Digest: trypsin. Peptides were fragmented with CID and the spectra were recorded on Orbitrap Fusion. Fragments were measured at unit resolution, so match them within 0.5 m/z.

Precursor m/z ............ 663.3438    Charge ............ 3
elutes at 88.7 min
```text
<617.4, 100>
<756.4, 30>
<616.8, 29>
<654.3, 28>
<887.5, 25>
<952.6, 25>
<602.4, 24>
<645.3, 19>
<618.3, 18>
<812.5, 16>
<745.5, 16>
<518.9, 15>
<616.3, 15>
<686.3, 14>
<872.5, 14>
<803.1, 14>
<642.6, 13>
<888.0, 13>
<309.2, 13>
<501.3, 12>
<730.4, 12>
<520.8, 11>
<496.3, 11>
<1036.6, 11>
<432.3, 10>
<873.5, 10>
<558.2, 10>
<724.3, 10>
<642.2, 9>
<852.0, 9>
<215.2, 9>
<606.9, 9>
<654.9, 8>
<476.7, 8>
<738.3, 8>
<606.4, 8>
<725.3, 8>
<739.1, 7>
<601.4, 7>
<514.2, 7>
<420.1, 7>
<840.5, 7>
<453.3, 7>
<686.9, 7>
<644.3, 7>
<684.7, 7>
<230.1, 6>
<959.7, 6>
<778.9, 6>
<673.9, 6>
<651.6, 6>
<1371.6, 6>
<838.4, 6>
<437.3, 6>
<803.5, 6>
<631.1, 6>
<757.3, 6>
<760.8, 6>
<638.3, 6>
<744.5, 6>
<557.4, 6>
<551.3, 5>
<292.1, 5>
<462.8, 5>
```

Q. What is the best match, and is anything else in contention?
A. TLDAQLNPVYQQPPTFR
How sure: 0.99

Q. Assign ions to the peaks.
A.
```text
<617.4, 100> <y5>
<756.4, 30> <b7>
<616.8, 29> <y10²⁺>
<654.3, 28> <unknown>
<887.5, 25> <y15²⁺>
<952.6, 25> <b9>
<602.4, 24> <unknown>
<645.3, 19> <unknown>
<618.3, 18> <y5 iso1>
<812.5, 16> <unknown>
<745.5, 16> <y6>
<518.9, 15> <y8²⁺>
<616.3, 15> <unknown>
<686.3, 14> <b12²⁺>
<872.5, 14> <unknown>
<803.1, 14> <unknown>
<642.6, 13> <b6>
<888.0, 13> <unknown>
<309.2, 13> <y5²⁺>
<501.3, 12> <unknown>
<730.4, 12> <y12²⁺>
<520.8, 11> <unknown>
<496.3, 11> <unknown>
<1036.6, 11> <y8>
<432.3, 10> <unknown>
<873.5, 10> <unknown>
<558.2, 10> <b10²⁺>
<724.3, 10> <unknown>
<642.2, 9> <unknown>
<852.0, 9> <unknown>
<215.2, 9> <b2>
<606.9, 9> <unknown>
<654.9, 8> <unknown>
<476.7, 8> <b9²⁺>
<738.3, 8> <b7-H2O>
<606.4, 8> <unknown>
<725.3, 8> <unknown>
<739.1, 7> <unknown>
<601.4, 7> <unknown>
<514.2, 7> <unknown>
<420.1, 7> <unknown>
<840.5, 7> <unknown>
<453.3, 7> <unknown>
<686.9, 7> <unknown>
<644.3, 7> <unknown>
<684.7, 7> <unknown>
<230.1, 6> <unknown>
<959.7, 6> <unknown>
<778.9, 6> <unknown>
<673.9, 6> <y11²⁺>
<651.6, 6> <unknown>
<1371.6, 6> <b12>
<838.4, 6> <unknown>
<437.3, 6> <y7²⁺>
<803.5, 6> <unknown>
<631.1, 6> <unknown>
<757.3, 6> <b7 iso1>
<760.8, 6> <unknown>
<638.3, 6> <unknown>
<744.5, 6> <unknown>
<557.4, 6> <unknown>
<551.3, 5> <unknown>
<292.1, 5> <unknown>
<462.8, 5> <unknown>
```